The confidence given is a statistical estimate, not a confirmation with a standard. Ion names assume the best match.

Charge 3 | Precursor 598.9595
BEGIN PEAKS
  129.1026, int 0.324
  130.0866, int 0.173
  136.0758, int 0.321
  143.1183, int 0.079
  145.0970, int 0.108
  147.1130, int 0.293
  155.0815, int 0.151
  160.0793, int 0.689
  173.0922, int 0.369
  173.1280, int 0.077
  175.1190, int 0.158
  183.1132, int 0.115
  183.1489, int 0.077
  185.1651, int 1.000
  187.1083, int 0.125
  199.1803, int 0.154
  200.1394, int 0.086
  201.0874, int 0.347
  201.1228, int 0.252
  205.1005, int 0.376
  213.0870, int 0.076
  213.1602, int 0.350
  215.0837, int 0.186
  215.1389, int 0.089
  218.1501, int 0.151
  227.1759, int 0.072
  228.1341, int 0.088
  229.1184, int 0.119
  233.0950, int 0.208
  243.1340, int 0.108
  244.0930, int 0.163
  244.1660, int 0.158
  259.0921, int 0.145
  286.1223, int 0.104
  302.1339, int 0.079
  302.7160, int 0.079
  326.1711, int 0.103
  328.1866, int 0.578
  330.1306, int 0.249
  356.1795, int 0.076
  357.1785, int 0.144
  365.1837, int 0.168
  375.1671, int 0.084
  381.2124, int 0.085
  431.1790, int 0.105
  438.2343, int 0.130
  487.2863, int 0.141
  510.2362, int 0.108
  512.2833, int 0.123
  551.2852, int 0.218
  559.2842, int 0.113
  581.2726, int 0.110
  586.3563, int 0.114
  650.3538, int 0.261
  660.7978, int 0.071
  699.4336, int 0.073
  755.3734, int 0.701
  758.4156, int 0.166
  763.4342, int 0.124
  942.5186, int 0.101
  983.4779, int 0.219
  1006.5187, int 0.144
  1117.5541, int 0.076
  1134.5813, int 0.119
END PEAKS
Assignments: 147.1130 y1, 218.1501 y2, 365.1837 y3, 551.2852 y4, 650.3538 y5, 763.4342 y6, 1006.5187 y8, 1134.5813 y9, 233.0950 b2, 129.1026 y1-H2O, 130.0866 y1-NH3, 200.1394 y2-H2O, 201.1228 y2-NH3, 487.2863 y4-CH4SO, 586.3563 y5-CH4SO, 942.5186 y8-CH4SO, 1117.5541 y9-NH3, 559.2842 y9-NH3^2+, 215.0837 b2-H2O, 286.1223 b3-H2O, 205.1005 a2, 302.1339 internal-TAE, 330.1306 internal-AEE, 357.1785 internal-EVQ, 431.1790 internal-TAEE
Leading candidate: MTAEEVQDQIVK(cm)M(ox)AK, 75% / another sequence or form, 25%

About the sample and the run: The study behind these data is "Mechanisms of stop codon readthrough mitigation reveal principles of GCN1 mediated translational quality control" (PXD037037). The study covers Caenorhabditis elegans and Homo sapiens. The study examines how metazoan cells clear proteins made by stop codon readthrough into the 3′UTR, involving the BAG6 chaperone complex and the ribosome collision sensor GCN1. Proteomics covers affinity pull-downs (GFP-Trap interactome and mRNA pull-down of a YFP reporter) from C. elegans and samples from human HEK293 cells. Digestion was done with trypsin. Spectra from Q Exactive HF, fragmentation method HCD.